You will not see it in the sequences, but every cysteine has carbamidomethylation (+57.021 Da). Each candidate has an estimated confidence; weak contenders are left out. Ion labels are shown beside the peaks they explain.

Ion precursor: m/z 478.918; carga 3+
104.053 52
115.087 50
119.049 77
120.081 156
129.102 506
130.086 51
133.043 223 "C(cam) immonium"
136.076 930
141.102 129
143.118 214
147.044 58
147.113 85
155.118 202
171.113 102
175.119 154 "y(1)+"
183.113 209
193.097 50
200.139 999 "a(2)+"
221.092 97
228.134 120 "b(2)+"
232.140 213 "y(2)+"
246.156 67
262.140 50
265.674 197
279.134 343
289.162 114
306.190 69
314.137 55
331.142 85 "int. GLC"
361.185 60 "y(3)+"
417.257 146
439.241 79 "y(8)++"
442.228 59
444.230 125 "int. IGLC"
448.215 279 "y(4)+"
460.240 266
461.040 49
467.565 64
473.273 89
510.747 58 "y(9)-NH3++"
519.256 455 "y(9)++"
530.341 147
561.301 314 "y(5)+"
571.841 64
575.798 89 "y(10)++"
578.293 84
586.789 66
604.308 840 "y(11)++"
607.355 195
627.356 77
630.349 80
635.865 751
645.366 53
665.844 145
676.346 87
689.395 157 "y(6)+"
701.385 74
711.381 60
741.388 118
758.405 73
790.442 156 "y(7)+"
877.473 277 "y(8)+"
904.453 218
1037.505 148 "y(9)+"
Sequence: NIGLCSTKLSEGR
Assignment confidence: 0.99
PTMs: only the fixed ones | Calculated mass: 1433.7297 Da | Cleavages seen: 11 of 12 | Observed mass: 1433.732 Da | Stretches of unproven order: N1-I2

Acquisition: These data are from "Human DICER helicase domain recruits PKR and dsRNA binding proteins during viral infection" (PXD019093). Organism: Homo sapiens. Conditions of this sample: material: cell lysate; treatment: Sindbis virus (SINV-GFP) infection; extract: anti-HA immunoprecipitation. Tandem mass spectra were obtained on Q Exactive.